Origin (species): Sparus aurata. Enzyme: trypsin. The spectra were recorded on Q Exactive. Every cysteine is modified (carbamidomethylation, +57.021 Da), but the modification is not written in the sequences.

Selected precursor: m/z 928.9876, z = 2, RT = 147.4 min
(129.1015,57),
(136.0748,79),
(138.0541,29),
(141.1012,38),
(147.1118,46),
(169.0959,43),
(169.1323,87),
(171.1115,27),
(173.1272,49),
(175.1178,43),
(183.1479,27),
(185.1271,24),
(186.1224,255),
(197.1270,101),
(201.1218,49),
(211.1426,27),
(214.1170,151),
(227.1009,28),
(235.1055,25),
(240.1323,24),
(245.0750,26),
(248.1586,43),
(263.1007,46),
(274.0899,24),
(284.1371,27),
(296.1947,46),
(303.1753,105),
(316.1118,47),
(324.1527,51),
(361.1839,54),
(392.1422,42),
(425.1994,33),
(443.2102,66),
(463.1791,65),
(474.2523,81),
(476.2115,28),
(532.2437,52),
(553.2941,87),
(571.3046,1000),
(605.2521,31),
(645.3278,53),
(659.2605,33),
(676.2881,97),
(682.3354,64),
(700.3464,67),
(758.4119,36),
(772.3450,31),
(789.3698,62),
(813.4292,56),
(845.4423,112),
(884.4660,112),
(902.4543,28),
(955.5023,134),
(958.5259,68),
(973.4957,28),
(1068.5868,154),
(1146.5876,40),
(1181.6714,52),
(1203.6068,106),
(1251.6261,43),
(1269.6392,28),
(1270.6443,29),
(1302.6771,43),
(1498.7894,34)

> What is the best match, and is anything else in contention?
NVFDEAILAALEPPETK, near certain

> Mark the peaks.
y1 147.1118 | y2 248.1586 | y4 474.2523 | y5 571.3046 | y6 700.3464 | y7 813.4292 | y8 884.4660 | y9 955.5023 | y10 1068.5868 | y11 1181.6714 | b2 214.1170 | b3 361.1839 | b4 476.2115 | b5 605.2521 | b6 676.2881 | b7 789.3698 | b8 902.4543 | b9 973.4957 | y1-H2O 129.1015 | y5-H2O 553.2941 | y6-H2O 682.3354 | b6-NH3 659.2605 | b7-NH3 772.3450 | a2 186.1224 | int AI 185.1271 | int EP 227.1009 | int FD-CO 235.1055 | int DE 245.0750 | int FD 263.1007 | int DEA 316.1118 | int EPP 324.1527 | int FDE 392.1422 | int PPET 425.1994 | int FDEA 463.1791